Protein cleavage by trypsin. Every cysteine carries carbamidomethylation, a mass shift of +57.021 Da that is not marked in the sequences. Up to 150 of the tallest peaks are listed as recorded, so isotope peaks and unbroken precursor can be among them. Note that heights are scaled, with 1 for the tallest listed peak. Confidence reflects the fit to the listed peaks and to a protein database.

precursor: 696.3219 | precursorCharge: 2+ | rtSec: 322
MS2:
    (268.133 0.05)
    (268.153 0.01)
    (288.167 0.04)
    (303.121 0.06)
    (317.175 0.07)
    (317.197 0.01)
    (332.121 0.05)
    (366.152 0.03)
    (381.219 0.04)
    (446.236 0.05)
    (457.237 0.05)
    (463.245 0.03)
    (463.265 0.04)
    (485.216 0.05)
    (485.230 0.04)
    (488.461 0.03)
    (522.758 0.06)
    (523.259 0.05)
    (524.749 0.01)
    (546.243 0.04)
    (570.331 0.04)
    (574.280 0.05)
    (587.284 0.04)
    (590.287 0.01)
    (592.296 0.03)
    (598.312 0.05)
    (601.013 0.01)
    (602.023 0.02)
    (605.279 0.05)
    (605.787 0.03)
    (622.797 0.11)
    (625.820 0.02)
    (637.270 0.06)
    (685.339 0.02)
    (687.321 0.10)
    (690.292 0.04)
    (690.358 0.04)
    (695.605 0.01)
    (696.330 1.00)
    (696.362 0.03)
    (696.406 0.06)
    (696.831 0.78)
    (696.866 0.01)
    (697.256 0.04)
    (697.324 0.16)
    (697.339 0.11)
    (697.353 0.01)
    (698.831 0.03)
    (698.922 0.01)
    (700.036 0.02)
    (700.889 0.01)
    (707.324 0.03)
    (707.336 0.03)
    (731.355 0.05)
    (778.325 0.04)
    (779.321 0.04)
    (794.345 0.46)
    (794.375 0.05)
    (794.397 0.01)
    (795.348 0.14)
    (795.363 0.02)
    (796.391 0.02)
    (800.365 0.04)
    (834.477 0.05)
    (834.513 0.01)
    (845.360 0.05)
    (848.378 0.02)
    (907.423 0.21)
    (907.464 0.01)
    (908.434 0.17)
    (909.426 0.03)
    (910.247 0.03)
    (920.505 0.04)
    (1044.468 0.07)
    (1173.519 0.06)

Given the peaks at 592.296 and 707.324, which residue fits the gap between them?
The gap is 115.028, which matches aspartate (D), residue mass 115.027.

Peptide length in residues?
Peptide length = 11 residues.

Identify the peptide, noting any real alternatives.
FAEHISDECKR (0.99)

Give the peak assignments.
* 463.245 = y3
* 485.216 = b4
* 522.758 = y8(2+)
* 523.259 = y8(2+) M+1
* 574.280 = y4-H2O
* 587.284 = y9(2+)
* 592.296 = y4
* 598.312 = b5
* 622.797 = y10(2+)
* 685.339 = b6
* 687.321 = precursor-H2O(2+)
* 690.292 = y5-NH3
* 696.330 = precursor(2+)
* 696.831 = precursor(2+) M+1
* 707.324 = y5
* 794.345 = y6
* 795.348 = y6 M+1
* 800.365 = b7
* 907.423 = y7
* 908.434 = y7 M+1
* 1173.519 = y9